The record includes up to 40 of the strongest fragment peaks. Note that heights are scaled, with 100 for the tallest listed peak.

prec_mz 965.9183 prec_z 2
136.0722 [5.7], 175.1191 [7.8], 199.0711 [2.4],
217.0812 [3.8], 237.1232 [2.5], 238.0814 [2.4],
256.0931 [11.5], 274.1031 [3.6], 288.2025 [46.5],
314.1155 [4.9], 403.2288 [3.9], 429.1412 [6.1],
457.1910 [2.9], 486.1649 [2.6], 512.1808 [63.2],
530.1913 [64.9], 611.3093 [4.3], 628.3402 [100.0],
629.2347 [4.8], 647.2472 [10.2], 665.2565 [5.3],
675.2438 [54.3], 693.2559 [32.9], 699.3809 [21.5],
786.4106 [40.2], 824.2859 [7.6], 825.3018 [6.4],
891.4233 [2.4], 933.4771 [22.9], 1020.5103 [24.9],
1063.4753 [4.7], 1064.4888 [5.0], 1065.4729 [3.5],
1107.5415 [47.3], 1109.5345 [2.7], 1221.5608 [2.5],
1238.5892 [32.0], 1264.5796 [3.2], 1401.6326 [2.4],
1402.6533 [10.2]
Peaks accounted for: 175.1191 y1, 288.2025 y2, 403.2288 y3, 628.3402 y6, 699.3809 y7, 786.4106 y8, 933.4771 y9, 1020.5103 y10, 1107.5415 y11, 1238.5892 y12, 1401.6326 y13, 314.1155 b3, 429.1412 b4, 530.1913 b5, 693.2559 b6, 824.2859 b7, 611.3093 y6-NH3, 1221.5608 y12-NH3, 512.1808 b5-H2O, 675.2438 b6-H2O, 665.2565 a6, 199.0711 DT-H2O internal, 217.0812 DT internal, 256.0931 GDT-H2O internal, 274.1031 GDT internal
Sequence: C[+39.9949]LGDTYMSSFSAPGADLR, 70%
Neutral mass: 1929.822 Da

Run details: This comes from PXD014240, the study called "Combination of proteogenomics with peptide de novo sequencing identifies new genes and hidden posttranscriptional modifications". Origin (species): Sordaria macrospora. The sample: strain: R19027 (wild type); genotype: wild type; genome: PRJNA391581; material: mycelium; time: 7 days; medium: BMM liquid medium; method: trypsin digestion, pH 8. Digestion enzyme: trypsin.